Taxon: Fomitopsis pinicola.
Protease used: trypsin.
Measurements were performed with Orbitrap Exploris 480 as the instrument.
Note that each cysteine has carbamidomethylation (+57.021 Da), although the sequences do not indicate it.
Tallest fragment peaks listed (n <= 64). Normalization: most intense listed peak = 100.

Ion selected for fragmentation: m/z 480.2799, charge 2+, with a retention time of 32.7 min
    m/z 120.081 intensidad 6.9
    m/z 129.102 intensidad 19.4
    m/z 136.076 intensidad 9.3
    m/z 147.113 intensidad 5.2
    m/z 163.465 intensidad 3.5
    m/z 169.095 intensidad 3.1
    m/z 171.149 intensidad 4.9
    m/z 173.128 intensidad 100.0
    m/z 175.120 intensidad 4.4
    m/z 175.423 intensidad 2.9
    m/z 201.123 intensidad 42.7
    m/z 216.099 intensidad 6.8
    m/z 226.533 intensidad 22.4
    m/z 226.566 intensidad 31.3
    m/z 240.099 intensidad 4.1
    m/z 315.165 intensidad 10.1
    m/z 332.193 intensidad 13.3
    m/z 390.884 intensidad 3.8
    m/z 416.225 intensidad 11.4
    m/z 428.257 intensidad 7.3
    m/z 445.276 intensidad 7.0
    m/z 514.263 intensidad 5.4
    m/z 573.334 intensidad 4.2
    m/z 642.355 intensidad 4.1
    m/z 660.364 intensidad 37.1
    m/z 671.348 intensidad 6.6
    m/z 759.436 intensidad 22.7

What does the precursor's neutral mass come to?
By the relation M = (m/z − 1.00728) × 2, M is 958.545 Da.

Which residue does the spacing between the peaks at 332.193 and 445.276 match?
The residue mass of leucine or isoleucine (L/I) is 113.084, which matches the gap of 113.083.

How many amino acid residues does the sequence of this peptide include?
It contains 9 residues.

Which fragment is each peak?
  147.113 y1 +K
  332.193 y3 +NA
  445.276 y4 +L
  573.334 y5 +Q
  660.364 y6 +S
  759.436 y7 +V
  201.123 b2 +SL
  129.102 y1-H2O
  315.165 y3-NH3
  642.355 y6-H2O
  173.128 a2
  216.099 internal SQ

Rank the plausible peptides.
SLVSQLNAK
ID confidence: 99%